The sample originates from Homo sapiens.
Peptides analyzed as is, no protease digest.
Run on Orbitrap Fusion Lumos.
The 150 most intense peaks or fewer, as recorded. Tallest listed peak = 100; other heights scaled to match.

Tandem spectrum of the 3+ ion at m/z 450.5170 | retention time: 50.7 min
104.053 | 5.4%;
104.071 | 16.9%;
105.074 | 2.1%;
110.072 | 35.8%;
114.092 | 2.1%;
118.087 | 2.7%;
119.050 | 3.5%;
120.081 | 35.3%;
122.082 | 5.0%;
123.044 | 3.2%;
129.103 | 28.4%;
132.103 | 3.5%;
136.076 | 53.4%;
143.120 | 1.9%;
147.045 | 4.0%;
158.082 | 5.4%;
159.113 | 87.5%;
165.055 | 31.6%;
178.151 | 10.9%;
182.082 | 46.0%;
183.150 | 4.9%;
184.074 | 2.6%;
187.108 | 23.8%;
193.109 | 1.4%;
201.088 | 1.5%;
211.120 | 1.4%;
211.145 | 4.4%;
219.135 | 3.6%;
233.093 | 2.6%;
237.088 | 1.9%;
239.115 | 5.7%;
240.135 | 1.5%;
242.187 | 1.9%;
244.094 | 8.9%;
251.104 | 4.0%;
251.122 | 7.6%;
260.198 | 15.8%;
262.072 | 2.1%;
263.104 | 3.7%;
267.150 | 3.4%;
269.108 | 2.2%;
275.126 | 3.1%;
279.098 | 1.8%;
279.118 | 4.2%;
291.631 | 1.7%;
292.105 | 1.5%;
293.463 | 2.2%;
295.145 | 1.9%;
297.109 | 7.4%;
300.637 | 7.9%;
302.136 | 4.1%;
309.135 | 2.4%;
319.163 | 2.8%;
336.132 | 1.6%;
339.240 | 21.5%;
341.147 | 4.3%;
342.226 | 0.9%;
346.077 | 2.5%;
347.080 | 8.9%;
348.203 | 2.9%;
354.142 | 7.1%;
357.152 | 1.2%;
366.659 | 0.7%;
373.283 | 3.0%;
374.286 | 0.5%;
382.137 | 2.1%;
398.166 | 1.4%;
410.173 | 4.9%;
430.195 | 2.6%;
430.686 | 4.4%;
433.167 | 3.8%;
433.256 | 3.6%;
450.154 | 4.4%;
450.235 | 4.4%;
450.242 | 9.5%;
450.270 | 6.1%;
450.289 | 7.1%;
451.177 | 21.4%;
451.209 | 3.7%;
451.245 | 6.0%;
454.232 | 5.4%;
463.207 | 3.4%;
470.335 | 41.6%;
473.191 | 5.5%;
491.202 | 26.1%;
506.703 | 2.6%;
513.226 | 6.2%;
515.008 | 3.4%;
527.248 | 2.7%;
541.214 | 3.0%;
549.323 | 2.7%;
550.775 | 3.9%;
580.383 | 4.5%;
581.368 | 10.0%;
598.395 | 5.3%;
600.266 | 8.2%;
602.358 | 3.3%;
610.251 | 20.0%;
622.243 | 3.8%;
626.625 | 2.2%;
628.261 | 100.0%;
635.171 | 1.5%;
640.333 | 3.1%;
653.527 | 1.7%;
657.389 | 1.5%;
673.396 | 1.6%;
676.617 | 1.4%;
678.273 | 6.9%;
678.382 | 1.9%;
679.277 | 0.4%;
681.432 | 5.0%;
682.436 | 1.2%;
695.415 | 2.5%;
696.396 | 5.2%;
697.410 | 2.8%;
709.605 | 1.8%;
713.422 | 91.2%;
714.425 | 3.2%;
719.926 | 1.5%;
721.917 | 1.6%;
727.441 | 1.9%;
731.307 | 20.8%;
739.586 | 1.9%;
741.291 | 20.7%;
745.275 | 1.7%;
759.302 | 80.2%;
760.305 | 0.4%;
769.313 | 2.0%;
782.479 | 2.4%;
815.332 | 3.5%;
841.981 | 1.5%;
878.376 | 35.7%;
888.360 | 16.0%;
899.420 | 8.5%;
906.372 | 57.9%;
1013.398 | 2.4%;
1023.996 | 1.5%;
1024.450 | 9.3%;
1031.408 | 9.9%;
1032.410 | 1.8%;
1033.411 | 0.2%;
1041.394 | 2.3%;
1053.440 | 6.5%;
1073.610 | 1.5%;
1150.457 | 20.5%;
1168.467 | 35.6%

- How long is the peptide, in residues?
  Residue count: 10.

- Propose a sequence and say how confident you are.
  HTDHHMFFDY (confident)

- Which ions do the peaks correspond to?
  m/z 104.05: imm M
m/z 110.07: imm H
m/z 120.08: imm F
m/z 136.08: imm Y
m/z 182.08: y1
m/z 211.12: a2
m/z 239.12: b2
m/z 251.12: internal-MF-CO
m/z 263.10: internal-FD
m/z 267.15: internal-FF-CO
m/z 269.11: internal-HM
m/z 275.13: internal-HH
m/z 279.10: y2-H2O
m/z 279.12: internal-MF
m/z 295.15: internal-FF
m/z 297.11: y2
m/z 336.13: b3-H2O
m/z 354.14: b3
m/z 410.17: internal-FFD
m/z 463.21: a4
m/z 473.19: b4-H2O
m/z 491.20: b4
m/z 541.21: internal-MFFD
m/z 600.27: a5
m/z 610.25: b5-H2O
m/z 628.26: b5
m/z 731.31: a6
m/z 741.29: b6-H2O
m/z 759.30: b6
m/z 760.31: b6 13C
m/z 878.38: a7
m/z 888.36: b7-H2O
m/z 906.37: b7
m/z 1053.44: b8
m/z 1150.46: b9-H2O
m/z 1168.47: b9